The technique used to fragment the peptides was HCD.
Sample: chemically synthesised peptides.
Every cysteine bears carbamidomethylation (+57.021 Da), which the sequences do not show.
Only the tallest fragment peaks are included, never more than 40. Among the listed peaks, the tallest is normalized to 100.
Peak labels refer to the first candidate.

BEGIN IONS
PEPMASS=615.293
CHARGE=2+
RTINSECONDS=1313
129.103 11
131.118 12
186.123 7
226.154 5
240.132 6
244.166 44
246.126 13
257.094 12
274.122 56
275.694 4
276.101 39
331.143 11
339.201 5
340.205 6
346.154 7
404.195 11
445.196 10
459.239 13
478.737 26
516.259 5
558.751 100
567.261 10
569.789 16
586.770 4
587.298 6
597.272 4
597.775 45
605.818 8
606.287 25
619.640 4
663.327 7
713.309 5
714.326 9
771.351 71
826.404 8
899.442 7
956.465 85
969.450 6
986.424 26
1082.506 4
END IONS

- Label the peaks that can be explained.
  y1-H2O 129.103; int(GK) 186.123; y2-H2O 226.154; y2 244.166; a2 246.126; b2 274.122; b3 331.143; int(CGK) 346.154; y3 404.195; b4 459.239; y8(2+) 478.737; b5 516.259; y9(2+) 558.751; y4 567.261; p-H2O(2+) 606.287; b6 663.327; y5 714.326; y6 771.351; y7 899.442; y8 956.465; b8 986.424

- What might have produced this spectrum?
    LCGKGFYCPK (confident)

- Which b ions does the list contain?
  b2, b3, b4, b5, b6 and b8.

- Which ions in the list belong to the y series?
  y2, y3, y4, y5, y6, y7, y8 and y9.

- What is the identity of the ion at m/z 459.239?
  At m/z 459.239: b4, corresponding to the first 4 residues (LCGK), charge 1+.